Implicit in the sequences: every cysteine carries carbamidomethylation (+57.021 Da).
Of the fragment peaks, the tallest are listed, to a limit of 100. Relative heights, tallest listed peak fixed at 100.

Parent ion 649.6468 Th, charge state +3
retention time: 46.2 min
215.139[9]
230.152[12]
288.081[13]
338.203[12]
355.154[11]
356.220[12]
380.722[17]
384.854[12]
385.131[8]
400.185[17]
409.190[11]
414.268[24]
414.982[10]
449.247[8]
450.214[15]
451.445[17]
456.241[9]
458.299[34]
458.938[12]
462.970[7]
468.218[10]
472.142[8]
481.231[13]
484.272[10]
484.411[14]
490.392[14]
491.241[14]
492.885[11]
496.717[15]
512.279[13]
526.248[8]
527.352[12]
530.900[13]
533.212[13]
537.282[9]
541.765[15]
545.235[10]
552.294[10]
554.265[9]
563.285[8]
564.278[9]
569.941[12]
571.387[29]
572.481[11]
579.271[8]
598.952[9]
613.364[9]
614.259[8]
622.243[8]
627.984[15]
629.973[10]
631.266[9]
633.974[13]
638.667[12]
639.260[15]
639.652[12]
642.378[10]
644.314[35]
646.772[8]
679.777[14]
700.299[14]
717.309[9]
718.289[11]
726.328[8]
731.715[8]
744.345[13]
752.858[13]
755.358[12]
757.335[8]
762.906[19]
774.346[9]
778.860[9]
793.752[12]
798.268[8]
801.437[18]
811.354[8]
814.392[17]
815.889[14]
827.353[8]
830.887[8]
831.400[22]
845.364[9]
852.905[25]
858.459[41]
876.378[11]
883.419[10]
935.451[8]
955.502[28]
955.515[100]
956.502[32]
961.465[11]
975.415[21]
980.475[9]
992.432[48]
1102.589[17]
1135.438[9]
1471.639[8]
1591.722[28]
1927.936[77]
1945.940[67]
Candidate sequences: not identified
Neutral mass: 1945.919 Da

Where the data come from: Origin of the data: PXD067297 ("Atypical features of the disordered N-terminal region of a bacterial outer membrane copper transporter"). The sample was taken from Caulobacter vibrioides NA1000. Experimental condition: strain: NA1000; medium: PYE. For digestion, trypsin was used. The measurements were made on timsTOF Pro.